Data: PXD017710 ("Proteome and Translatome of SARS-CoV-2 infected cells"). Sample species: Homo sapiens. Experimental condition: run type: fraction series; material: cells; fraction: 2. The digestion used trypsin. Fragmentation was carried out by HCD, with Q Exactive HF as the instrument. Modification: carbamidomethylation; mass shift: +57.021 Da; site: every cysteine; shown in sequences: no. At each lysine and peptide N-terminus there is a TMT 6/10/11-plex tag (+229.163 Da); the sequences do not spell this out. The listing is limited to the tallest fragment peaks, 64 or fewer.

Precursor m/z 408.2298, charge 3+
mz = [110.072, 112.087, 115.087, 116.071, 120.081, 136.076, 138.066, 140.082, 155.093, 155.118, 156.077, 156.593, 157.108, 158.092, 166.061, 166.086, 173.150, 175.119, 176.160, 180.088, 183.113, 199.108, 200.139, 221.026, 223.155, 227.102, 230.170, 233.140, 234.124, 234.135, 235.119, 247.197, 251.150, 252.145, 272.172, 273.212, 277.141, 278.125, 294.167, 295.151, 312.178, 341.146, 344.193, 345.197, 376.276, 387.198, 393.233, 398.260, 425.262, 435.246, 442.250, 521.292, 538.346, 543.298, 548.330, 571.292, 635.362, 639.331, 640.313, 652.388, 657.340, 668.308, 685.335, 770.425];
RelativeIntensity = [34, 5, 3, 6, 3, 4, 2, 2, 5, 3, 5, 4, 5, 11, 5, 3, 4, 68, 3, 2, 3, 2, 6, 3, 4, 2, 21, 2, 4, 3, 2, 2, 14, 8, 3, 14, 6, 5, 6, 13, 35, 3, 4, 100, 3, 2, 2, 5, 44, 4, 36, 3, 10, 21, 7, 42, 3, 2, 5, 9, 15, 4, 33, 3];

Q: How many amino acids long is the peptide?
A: Its length is 8 residues.

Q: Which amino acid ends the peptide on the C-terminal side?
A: Arginine (R)

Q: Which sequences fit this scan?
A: DPENILHR
Certainty: very high

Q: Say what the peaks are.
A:
ion	m/z
y_1	175.119
y_2	312.178
y_2++	156.593
y_3	425.262
y_4	538.346
y_5	652.388
b_1	345.197
b_2	442.250
b_3	571.292
b_4	685.335
y_1-H2O	157.108
y_1-NH3	158.092
y_2-H2O	294.167
y_2-NH3	295.151
y_5-NH3	635.362
b_4-NH3	668.308
a_3	543.298
a_4	657.340
PE-CO internal	199.108
LH-CO internal	223.155
PE internal	227.102
LH internal	251.150
PEN internal	341.146
immonium H	110.072
immonium R-NH3	112.087
tag ion	230.170

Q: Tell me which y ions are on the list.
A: y1, y2, y3, y4 and y5.